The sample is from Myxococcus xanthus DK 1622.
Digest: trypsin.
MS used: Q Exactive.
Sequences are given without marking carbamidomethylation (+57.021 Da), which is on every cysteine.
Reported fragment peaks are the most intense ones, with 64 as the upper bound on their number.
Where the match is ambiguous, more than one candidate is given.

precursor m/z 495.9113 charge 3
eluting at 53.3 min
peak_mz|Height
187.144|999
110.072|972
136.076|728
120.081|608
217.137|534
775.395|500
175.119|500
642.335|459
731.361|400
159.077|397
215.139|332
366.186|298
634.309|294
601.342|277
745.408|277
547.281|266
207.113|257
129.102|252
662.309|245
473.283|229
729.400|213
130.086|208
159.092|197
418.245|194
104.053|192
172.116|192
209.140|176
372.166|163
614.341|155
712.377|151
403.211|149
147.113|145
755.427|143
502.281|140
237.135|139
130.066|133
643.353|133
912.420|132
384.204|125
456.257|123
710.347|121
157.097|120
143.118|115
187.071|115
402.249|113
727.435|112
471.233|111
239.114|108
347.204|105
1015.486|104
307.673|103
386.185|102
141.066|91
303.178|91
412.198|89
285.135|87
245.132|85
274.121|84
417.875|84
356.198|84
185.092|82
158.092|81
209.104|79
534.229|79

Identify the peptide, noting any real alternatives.
AYHVFHPSWWR
ID confidence: very strong, 99%
Not ruled out: none in contention

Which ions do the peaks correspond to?
110.072 imm H, 120.081 imm F, 136.076 imm Y, 158.092 y1-NH3, 159.092 imm W, 175.119 y1, 207.113 a2, 366.186 y5^2, 372.166 b3, 384.204 internal HVF, 417.875 y9^3, 471.233 b4, 547.281 y3, 634.309 y4, 731.361 y5, 1015.486 y7